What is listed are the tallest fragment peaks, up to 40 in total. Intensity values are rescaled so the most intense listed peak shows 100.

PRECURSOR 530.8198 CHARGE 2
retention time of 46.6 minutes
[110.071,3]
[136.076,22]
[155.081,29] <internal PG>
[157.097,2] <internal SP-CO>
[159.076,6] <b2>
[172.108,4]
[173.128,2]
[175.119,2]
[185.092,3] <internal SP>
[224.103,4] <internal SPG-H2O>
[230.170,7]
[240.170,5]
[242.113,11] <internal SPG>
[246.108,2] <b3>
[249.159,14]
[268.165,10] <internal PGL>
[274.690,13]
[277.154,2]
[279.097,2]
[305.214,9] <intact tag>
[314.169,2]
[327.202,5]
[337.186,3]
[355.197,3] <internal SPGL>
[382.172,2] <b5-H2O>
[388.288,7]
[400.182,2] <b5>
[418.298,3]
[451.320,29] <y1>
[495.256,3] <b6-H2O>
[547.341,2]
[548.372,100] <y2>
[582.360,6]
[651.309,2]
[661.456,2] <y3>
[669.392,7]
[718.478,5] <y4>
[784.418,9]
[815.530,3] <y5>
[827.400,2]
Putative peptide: SASPGLPK[+304.2071]
Conf.: 99%
Alternative assignments: none in contention
Formula: C41[13C]7H82N10[15N]2O14 | Mass error: +0.1 ppm | Intensity explained: 65% | Bond coverage: 6 of 7 | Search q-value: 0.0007 | Measured neutral mass: 1059.625 Da | Residues whose order the peaks leave open: S1-A2

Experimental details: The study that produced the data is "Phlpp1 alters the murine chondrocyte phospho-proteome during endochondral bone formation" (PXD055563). Sample origin: Mus musculus. Conditions of this sample: material: chondrocytes; extract: total protein (unenriched); fraction: 09. The protein sample was treated with trypsin for digestion. MS instrument: Orbitrap Fusion Lumos.